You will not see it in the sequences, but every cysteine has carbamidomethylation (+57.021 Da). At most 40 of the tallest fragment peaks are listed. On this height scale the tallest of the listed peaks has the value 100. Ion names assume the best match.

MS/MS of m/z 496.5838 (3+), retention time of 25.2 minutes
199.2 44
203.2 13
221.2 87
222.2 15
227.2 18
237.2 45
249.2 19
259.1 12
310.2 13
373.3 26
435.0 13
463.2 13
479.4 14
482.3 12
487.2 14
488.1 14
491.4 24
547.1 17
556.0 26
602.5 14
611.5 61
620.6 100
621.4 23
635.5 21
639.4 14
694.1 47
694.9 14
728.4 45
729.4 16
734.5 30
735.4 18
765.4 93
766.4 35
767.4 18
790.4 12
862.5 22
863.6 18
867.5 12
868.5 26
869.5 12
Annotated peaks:
- y3 +PEK, 373.3
- y5 +HE, 639.4
- y7 +TK, 868.5
- y7 2+, 435.0
- y8 2+ +I, 491.4
- y9 2+ +E, 556.0
- y10 2+ +E, 620.6
- y11 2+ +F, 694.1
- y11 3+, 463.2
- b2 +TF, 249.2
- y2-NH3, 259.1
- y8-H2O 2+, 482.3
- a2, 221.2
- y7 iso1, 869.5
Assignment: TFEEITKHEPEK
ID confidence: 99%
Modifications: none
Formula: C66H102N16O23
Calculated monoisotopic mass: 1486.7304 Da
Precursor error: -0.5 ppm
Intensity explained: 39%
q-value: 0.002
Cleavage: one end was not made by the enzyme
Residues the ladder does not order: T6-K7, H8-E9, P10-K12

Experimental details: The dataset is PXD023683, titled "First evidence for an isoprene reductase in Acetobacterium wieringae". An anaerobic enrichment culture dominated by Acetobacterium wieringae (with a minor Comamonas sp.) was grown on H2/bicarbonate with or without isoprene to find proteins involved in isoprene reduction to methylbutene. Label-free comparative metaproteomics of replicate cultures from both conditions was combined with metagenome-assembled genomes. Recorded for this sample: organism: enrichment culture (Acetobacterium wieringae and Comamonas sp.); material: cells; medium: H2/bicarbonate minimal medium; treatment: isoprene; time: 10 days. The proteins had been digested by trypsin. Mass spectrometer: Orbitrap Fusion Lumos. Fragmentation method: HCD. Fragment m/z values are accurate only to about 0.5.